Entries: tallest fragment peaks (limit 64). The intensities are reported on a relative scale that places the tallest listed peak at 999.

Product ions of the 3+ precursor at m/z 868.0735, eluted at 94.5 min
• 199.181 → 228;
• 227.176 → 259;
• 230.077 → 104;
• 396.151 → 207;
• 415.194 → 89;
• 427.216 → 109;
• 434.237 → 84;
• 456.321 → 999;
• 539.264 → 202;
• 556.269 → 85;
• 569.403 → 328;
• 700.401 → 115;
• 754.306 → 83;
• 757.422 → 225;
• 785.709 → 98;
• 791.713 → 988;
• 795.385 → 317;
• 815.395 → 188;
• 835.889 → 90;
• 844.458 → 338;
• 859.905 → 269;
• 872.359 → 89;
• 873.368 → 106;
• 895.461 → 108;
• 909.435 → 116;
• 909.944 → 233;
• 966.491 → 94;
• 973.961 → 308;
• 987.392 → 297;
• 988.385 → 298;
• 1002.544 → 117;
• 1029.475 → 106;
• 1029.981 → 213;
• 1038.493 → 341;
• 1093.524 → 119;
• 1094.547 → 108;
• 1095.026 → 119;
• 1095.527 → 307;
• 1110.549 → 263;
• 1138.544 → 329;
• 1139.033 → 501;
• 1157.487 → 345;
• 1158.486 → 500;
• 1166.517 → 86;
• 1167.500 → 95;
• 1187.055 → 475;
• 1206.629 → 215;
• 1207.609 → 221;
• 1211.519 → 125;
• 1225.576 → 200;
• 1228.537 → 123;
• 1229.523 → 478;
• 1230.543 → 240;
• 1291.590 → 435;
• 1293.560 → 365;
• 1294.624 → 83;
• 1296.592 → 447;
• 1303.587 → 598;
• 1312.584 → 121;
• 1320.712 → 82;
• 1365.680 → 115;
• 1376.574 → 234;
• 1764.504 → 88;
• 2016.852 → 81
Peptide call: [Carbamyl]-DAPSLEEVEGHVADGSATEMGTTKK [99%]
Precursor mass error: +4.7 ppm
Share of listed intensity explained: 38%
Bond coverage: 15 of 24
Species: Homo sapiens
Neutral mass: 2601.199 Da
Stretches of unproven order: G10-V12, G15-S16, T18-K24
Peak labels: y23+++ (791.713); y23++ (1187.055); y13 (1296.592); y20++ (1038.493); y22++ (1138.544); y16++ (795.385); y19++ (973.961); y17++ (859.905); y11 (1110.549); y18++ isotope (909.944); y20-NH3++ (1029.981); b4-H2O (396.151); y12 (1225.576); y24+++ (815.395); b24++ (1228.537); y11-NH3 (1093.524); y21++ (1095.026); y18++ (909.435); int PSLE (427.216); y8 (895.461); y20-H2O++ (1029.475); b2 (230.077); y9 (966.491)

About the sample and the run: Sample source (organism): Homo sapiens. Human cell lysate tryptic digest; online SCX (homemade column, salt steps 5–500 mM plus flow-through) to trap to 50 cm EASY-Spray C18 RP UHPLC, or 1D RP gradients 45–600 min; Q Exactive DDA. Proteins were subjected to digestion with trypsin. Ions fragmented via HCD.